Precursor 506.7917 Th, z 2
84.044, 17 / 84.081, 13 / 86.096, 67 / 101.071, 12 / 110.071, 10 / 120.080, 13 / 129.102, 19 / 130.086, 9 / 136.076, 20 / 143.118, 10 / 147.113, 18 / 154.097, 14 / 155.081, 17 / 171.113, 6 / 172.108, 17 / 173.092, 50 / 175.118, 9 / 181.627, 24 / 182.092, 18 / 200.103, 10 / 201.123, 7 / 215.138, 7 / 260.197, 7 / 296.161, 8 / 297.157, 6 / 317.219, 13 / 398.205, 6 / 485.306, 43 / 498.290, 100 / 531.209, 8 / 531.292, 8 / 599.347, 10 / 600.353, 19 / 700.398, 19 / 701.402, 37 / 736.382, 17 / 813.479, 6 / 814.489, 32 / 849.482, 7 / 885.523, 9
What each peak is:
y1 +K 147.113
y2 +L 260.197
y3 +G 317.219
y5 +PA 485.306
y6 +N 599.347
y7 +T 700.398
y8 +L 813.479
b2 +QA 200.103
y1-H2O 129.102
y1-NH3 130.086
b2-H2O 182.092
b3-NH3 296.161
a1 101.071
a2 172.108
immonium Q-NH3 84.044
immonium K-NH3 84.081
immonium L/I 86.096
Candidate sequences:
  QALTNPAGLK [99%]
Mods: none; Molecular formula: C44H77N13O14; Calculated mass: 1011.5713 Da; Intensity explained: 41%; Bonds covered: 7 of 9; Peptide ends: one end was not made by the enzyme; Order not fixed by the main ion series: Q1-A2, P6-A7

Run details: The sample derives from Arabidopsis thaliana. Experimental condition: genotype: DCS2 overexpression (YFP tag); treatment: immunoprecipitation bait DCS2 (YFP tag). The digest was prepared with trypsin. Note that the data were acquired on Orbitrap Fusion with HCD fragmentation.